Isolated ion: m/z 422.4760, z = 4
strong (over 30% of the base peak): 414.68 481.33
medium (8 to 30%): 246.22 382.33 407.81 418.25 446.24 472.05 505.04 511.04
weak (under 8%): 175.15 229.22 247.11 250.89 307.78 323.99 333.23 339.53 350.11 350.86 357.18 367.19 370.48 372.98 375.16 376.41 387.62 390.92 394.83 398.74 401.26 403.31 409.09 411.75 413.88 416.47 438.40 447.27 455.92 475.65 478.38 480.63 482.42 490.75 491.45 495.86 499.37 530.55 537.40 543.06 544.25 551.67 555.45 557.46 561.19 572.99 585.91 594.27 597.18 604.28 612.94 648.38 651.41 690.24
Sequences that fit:
1. [+229.1629]-RNNLNREDAEAR [0.99]
Modified residues: a TMT 6/10/11-plex tag on the N-terminus
Formula: C64[13C]4H116N25[15N]O24
Calculated monoisotopic mass: 1685.8760 Da
Precursor mass error: -0.7 ppm
Bonds covered: 6 of 11
Protein: Dephospho-CoA kinase domain-containing protein (Dcakd, Q8BHC4)
Taxon: Mus musculus
Precursor neutral mass: 1685.875 Da
Residues the ladder does not order: R1-N3, L4-E7
Peak labels: 414.68 b8³⁺ or y7-H2O²⁺, 246.22 y2, 446.24 y4, 418.25 prec-H2O⁴⁺, 505.04 b11³⁺, 375.16 y3, 537.40 y9²⁺, 561.19 y5, 447.27 y4 isotope, 175.15 y1

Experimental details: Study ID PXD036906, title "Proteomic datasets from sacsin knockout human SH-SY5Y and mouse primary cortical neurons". This one is from Mus musculus. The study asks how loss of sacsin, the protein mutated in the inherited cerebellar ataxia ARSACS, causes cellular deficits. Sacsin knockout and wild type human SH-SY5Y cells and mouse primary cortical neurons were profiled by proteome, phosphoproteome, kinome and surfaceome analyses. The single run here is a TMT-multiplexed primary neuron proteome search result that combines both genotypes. The digest was prepared with trypsin. Method used for fragmentation: CID. MS2 resolution: low (0.5 m/z tolerance).